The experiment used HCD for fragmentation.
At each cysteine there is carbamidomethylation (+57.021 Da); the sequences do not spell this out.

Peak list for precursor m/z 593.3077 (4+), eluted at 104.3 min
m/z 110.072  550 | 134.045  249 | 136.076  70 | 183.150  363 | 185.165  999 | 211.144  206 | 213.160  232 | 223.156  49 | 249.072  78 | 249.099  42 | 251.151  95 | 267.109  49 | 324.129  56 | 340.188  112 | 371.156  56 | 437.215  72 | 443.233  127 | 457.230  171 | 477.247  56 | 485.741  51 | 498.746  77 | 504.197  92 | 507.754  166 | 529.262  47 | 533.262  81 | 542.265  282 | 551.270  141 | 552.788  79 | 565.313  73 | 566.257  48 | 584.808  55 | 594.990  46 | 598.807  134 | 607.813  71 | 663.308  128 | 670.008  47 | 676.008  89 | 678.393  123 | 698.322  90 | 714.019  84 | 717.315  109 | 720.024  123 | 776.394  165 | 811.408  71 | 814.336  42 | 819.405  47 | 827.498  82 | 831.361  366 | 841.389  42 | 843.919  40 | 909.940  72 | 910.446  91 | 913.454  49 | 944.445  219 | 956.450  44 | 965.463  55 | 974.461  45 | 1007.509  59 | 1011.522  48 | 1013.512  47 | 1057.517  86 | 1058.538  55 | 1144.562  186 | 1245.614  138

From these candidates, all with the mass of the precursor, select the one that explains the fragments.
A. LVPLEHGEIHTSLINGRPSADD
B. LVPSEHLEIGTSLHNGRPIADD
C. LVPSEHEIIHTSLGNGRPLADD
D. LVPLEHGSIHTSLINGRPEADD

A = LVPLEHGEIHTSLINGRPSADD. Matched b and y ions stand at 15 for A, 4 for B, 4 for C and 7 for D.

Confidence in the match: 99%
Labelled peaks: y1 = 134.05, y2 = 249.07, y5 = 504.20, y7 = 717.32, y8 = 831.36, y9 = 944.45, y10 = 1057.52, y10²⁺ = 529.26, y11 = 1144.56, y12 = 1245.61, y15³⁺ = 542.27, y17²⁺ = 909.94, y18²⁺ = 974.46, y20³⁺ = 720.02, b2 = 213.16, y8-NH3 = 814.34, y18-H2O²⁺ = 965.46, a2 = 185.17, int PL-CO = 183.15, int PL = 211.14, int IH-CO = 223.16, int EH-H2O = 249.10, int IH = 251.15, int EH = 267.11, int EHG = 324.13, int PLE = 340.19, int PSAD = 371.16, int LEHG = 437.22, int PLEH = 477.25, int PLEHGE = 663.31, immonium H = 110.07, y17²⁺ M+1 = 910.45